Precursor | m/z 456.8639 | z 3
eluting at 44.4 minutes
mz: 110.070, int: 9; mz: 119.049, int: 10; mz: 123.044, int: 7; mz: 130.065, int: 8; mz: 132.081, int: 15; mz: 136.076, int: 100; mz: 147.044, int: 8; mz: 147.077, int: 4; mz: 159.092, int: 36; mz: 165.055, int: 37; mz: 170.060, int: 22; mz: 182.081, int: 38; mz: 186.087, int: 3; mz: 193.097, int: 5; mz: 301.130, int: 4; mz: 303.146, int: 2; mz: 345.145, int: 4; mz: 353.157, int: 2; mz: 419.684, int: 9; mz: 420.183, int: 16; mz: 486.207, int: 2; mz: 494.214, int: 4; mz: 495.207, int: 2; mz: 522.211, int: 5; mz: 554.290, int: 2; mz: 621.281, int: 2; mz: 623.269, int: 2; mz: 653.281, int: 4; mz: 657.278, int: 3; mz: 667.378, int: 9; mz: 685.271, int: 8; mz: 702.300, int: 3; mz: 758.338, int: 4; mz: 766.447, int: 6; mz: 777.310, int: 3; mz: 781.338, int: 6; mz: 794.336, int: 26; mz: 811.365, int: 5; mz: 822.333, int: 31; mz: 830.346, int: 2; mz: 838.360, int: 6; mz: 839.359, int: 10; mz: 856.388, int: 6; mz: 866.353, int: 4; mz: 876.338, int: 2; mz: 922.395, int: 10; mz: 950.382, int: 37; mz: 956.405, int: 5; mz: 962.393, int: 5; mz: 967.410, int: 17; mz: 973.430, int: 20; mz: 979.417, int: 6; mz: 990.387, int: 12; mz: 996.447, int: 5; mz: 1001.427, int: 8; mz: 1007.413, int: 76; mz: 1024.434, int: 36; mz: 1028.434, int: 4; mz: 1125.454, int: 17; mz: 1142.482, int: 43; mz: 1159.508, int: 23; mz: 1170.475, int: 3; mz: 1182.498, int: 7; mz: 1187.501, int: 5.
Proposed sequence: WSQHYHQGYY
Reliability: very high
PTMs: none
Theoretical neutral mass: 1367.5683 Da
Explained intensity: 58%
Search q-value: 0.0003
Protein: Heterogeneous nuclear ribonucleoprotein U (HNRNPU, Q00839)
Protein positions: 816-825
Organism: Homo sapiens
Order taken from the database: S2-H4
What each peak is: 110.070 (Imm-H), 136.076 (Imm-Y), 159.092 (Imm-W), 182.081 (y1), 186.087 (int(QG)), 301.130 (int(HY)), 345.145 (y2), 353.157 (int(SQH)), 420.183 (b6++), 486.207 (int(YHQG)), 522.211 (b4-NH3), 685.271 (b5-NH3), 702.300 (b5), 811.365 (a6), 822.333 (b6-NH3), 830.346 (y6), 839.359 (b6), 950.382 (b7-NH3), 967.410 (b7), 996.447 (a8), 1007.413 (b8-NH3), 1024.434 (b8), 1159.508 (a9), 1170.475 (b9-NH3), 1182.498 (y9), 1187.501 (b9)

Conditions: Sample source (organism): Homo sapiens. Sample conditions: material: primary tumor tissue (colon); clinical group: colorectal adenocarcinoma; extract: HLA class I peptides (W6/32 immunoprecipitation). Protease: none. Acquired on Orbitrap Ascend.